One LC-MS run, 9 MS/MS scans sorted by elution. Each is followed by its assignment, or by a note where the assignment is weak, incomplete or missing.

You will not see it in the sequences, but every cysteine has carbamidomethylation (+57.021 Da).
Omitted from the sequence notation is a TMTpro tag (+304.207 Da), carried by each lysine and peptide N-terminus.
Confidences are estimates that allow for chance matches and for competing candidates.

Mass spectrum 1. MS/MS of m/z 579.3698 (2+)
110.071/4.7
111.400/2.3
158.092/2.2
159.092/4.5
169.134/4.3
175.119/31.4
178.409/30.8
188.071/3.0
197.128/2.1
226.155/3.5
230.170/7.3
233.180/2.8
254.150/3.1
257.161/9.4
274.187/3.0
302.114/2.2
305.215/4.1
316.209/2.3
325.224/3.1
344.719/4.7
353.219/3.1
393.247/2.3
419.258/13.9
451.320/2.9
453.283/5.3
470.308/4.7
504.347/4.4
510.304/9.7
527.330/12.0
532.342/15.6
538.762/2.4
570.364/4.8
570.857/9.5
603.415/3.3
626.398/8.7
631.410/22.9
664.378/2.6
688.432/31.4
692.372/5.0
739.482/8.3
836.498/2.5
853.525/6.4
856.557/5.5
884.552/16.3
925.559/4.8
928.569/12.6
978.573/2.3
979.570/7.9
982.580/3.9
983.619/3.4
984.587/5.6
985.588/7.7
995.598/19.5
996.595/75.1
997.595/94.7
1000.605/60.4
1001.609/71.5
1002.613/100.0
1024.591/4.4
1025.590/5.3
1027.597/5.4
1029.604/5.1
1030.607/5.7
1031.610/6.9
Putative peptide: unassigned

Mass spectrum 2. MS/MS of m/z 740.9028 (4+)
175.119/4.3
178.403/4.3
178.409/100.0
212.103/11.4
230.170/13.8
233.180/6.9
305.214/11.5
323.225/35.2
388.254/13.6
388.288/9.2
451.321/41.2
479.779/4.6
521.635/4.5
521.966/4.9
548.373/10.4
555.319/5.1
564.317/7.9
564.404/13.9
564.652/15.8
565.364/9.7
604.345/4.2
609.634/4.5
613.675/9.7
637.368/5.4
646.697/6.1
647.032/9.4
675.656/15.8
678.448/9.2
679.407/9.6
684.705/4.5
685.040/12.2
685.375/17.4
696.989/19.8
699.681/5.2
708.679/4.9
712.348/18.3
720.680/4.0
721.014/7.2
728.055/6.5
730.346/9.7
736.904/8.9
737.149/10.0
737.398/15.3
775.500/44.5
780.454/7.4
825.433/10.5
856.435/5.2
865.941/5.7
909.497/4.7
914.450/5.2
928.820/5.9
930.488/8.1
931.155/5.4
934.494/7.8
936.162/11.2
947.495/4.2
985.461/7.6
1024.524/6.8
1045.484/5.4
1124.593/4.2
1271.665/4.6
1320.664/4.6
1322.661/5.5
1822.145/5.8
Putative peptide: no peptide assigned

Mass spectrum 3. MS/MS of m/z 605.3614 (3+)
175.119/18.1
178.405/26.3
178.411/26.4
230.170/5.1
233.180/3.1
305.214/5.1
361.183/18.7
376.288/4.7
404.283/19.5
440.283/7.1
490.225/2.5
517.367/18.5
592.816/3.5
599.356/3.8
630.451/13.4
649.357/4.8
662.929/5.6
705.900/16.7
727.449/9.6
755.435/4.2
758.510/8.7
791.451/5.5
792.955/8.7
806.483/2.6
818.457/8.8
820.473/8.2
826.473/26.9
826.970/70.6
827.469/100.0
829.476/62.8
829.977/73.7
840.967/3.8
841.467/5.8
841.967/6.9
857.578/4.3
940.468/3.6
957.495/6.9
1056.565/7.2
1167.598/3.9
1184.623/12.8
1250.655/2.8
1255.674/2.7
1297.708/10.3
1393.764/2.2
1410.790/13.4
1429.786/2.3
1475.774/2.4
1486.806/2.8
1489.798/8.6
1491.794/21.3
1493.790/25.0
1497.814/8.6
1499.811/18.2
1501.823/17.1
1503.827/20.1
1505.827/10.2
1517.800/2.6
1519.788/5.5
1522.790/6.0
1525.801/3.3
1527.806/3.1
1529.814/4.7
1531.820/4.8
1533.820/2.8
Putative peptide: no confident match

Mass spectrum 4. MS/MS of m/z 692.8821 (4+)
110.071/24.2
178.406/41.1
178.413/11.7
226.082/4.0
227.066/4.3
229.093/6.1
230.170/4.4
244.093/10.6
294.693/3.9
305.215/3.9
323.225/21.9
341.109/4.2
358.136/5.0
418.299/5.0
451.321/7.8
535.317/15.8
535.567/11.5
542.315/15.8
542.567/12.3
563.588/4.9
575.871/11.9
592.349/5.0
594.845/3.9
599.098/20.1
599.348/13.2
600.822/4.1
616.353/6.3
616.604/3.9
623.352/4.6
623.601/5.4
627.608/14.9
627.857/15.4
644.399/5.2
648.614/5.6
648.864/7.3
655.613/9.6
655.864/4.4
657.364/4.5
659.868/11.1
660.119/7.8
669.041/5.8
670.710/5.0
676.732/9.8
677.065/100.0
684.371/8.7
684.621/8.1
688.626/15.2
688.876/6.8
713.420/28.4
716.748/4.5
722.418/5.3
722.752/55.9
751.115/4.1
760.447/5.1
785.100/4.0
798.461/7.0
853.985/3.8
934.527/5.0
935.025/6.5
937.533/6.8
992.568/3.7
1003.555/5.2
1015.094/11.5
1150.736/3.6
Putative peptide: no reliable match

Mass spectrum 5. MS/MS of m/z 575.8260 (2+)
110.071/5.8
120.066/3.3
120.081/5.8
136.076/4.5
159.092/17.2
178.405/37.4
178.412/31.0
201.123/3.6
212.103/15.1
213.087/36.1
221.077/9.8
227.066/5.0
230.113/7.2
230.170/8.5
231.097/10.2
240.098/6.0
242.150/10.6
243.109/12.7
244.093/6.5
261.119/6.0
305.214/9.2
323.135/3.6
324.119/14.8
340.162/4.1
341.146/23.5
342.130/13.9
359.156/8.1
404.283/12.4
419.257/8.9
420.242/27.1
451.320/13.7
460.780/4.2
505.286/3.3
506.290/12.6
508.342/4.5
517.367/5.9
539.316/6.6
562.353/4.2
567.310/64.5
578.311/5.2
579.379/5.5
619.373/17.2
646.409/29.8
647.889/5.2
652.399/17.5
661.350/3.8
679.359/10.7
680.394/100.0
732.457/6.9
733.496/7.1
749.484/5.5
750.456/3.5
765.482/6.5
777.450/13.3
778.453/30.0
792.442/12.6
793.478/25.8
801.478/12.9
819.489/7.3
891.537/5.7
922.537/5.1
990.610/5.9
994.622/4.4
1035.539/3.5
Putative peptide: unknown

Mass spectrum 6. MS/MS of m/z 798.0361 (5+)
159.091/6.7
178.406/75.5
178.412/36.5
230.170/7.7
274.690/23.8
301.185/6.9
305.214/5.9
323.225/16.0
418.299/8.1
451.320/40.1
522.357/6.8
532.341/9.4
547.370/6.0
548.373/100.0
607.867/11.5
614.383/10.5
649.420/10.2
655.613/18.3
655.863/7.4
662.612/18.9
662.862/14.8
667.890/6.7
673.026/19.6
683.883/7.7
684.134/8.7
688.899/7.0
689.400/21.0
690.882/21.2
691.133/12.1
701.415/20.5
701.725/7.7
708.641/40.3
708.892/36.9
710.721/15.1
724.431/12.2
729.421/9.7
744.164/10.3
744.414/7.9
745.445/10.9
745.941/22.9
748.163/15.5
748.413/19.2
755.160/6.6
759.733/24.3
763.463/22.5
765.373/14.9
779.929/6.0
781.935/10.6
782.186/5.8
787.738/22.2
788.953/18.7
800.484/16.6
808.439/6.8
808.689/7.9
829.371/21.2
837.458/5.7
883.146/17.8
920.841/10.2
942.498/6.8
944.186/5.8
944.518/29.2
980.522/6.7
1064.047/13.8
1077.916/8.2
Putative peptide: unassigned

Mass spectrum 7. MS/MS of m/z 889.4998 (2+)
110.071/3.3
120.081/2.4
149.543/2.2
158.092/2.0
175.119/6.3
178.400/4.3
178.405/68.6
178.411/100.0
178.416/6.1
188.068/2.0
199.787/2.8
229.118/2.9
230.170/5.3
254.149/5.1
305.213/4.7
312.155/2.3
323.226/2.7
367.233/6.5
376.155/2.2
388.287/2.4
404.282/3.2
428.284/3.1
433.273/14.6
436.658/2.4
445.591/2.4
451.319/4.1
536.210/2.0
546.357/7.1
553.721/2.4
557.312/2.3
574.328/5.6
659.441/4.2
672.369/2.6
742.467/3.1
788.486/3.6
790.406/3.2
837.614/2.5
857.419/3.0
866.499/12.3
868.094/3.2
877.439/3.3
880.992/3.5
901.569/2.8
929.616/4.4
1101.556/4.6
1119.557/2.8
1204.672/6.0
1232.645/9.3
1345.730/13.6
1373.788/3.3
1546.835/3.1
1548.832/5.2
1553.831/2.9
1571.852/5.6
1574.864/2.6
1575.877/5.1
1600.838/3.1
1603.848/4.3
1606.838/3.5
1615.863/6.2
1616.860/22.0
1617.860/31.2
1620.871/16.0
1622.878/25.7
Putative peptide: no peptide assigned

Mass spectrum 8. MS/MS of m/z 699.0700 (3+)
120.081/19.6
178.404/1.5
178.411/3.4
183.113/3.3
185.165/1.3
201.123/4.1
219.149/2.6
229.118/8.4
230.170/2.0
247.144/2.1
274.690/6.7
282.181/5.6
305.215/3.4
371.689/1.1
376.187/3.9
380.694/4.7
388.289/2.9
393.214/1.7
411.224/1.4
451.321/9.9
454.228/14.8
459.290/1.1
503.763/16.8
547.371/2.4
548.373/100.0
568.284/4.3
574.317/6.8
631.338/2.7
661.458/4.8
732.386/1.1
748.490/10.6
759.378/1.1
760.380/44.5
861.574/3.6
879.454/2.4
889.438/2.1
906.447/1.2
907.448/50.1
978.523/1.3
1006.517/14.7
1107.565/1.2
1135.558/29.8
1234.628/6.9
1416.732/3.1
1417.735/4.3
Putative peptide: no peptide assigned

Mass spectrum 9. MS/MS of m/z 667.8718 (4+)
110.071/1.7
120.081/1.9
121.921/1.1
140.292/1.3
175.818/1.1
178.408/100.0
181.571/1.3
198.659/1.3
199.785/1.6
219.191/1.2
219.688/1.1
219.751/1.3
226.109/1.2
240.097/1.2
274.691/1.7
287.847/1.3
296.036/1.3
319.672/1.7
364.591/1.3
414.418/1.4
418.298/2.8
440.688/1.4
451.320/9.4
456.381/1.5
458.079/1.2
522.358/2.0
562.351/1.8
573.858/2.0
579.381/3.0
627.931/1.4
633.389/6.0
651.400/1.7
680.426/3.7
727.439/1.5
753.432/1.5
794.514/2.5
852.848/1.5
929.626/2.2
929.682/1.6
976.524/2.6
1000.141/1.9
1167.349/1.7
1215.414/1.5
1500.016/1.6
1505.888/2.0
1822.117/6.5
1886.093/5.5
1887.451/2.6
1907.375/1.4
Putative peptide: no reliable match

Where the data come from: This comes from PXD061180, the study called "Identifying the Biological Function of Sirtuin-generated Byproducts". The sample is from Homo sapiens. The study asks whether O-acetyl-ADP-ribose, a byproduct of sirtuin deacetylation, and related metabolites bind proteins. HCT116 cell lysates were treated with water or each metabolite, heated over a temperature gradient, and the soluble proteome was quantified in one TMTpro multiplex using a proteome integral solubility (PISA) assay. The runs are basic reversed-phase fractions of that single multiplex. Recorded for this sample: strain: HCT116; material: cell lysate; extract: soluble fraction after 48-58 °C heat gradient; multiplexed treatments: water control, O-acetyl-ADP-ribose, ADP-ribose, nicotinamide, NAD, AMP (1 mM each). Digested with trypsin. Instrument and fragmentation method: Orbitrap Fusion Lumos, HCD.